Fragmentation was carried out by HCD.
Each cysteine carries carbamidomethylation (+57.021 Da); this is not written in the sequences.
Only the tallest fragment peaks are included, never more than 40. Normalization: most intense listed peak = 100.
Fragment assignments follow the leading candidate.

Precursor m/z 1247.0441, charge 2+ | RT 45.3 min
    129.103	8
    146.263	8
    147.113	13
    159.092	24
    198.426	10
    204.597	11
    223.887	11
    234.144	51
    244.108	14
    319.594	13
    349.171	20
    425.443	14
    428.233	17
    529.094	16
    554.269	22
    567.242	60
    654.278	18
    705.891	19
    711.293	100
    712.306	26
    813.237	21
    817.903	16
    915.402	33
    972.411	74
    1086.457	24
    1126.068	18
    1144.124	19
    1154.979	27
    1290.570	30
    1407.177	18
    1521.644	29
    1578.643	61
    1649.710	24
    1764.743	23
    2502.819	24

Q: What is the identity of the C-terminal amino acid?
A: Lysine, symbol K.

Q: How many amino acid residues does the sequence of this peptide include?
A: Its length is 27 residues.

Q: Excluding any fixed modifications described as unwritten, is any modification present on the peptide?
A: No.

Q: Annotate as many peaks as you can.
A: 129.10 -> y1-H2O | 147.11 -> y1 | 159.09 -> W immonium | 234.14 -> y2 | 244.11 -> int(GW) | 349.17 -> y3 | 428.23 -> b4 | 554.27 -> b6-H2O | 567.24 -> y5 | 654.28 -> y6 | 711.29 -> y7 | 915.40 -> y9 | 972.41 -> y10 | 1086.46 -> y11 | 1154.98 -> y25²⁺ | 1521.64 -> b17 | 1578.64 -> y17 | 1649.71 -> y18 | 1764.74 -> b20-H2O

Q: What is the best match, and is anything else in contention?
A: {"AIGWGSASNAGSGSGFNGGFGSSMDSK": "confident"}

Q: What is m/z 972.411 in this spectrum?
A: The ion at m/z 972.411 is y10, corresponding to the last 10 residues (GGFGSSMDSK), charge 1+.

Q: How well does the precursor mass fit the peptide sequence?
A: The error is +3.0 ppm, given a calculated m/z of 1247.0404.

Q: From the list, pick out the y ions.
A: y1, y2, y3, y5, y6, y7, y9, y10, y11, y17, y18 and y25.